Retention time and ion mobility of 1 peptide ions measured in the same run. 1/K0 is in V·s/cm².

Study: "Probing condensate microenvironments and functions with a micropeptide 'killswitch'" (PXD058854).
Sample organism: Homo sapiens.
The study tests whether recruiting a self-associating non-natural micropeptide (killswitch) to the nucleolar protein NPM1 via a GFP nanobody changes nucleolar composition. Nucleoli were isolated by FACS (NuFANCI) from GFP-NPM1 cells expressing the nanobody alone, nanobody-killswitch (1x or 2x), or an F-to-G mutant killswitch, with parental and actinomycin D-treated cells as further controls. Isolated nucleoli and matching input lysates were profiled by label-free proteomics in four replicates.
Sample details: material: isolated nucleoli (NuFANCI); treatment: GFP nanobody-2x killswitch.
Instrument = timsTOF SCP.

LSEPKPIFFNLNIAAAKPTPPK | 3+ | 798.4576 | 45.8 min | 1.086